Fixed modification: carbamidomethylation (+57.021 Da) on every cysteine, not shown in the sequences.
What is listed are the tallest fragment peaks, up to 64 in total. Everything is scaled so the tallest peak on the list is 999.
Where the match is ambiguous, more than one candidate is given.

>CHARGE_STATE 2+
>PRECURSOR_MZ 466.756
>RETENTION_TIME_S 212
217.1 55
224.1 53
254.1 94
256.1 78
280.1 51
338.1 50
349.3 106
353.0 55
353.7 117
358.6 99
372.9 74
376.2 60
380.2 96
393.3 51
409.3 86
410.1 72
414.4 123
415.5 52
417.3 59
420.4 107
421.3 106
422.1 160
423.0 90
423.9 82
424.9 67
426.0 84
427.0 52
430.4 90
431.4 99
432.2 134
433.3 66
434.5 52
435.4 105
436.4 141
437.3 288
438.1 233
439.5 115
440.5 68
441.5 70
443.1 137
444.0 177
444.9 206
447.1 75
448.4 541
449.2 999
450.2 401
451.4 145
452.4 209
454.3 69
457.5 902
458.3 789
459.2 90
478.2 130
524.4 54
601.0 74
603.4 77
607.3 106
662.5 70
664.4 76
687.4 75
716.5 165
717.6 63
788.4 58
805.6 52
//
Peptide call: no peptide assigned
Neutral mass: 931.497 Da

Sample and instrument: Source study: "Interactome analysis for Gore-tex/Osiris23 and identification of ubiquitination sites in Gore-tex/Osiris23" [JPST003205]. organism=Drosophila melanogaster. Conditions of this sample: strain: Schneider 2 (S2) cells; material: cultured cells; medium: Sf-900II serum-free medium. Proteolysis: trypsin. Fragment masses are of low resolution, good to about 0.5 m/z.